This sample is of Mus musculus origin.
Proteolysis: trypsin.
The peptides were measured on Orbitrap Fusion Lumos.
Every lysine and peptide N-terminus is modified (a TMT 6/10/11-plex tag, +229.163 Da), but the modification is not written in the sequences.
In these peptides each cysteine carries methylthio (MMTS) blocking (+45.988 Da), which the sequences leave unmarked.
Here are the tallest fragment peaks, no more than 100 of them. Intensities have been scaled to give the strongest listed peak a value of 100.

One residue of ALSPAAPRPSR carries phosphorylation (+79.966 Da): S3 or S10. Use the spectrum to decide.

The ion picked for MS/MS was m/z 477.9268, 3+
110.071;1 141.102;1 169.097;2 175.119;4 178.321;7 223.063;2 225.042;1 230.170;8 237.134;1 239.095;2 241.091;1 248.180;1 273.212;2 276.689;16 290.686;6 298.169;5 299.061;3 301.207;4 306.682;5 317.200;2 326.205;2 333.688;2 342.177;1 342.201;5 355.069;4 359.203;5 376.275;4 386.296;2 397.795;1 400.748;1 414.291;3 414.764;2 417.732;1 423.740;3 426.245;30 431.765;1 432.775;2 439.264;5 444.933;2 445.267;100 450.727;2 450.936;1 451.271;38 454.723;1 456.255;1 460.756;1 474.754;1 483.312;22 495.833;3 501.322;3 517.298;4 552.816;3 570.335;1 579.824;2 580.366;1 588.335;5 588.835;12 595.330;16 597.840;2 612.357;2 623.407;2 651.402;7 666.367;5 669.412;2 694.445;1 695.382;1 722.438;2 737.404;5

The residue carrying it is S3: ALS(ph)PAAPRPSR. The fragment evidence, y5^2 at 306.682, y3 at 359.203 and y8^2 at 426.245, agrees with S3 but not with S10.

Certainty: 0.99
Peak assignments: 141.102 internal PA-CO, 169.097 internal PA, 175.119 y1, 230.170 cleaved tag, 273.212 a1, 298.169 y5-NH3^2, 301.207 b1, 306.682 y5^2, 333.688 y6-NH3^2, 342.177 y3-NH3, 342.201 y6^2, 359.203 y3, 386.296 a2, 414.291 b2, 417.732 y8-NH3^2, 426.245 y8^2, 445.267 prec-H3PO4^3, 460.756 y9-H3PO4^2, 483.312 b3-H3PO4, 517.298 y10-H3PO4^2, 580.366 b4-H3PO4, 595.330 y5-NH3, 612.357 y5, 651.402 b5-H3PO4, 666.367 y6-NH3, 722.438 b6-H3PO4, 737.404 y7-NH3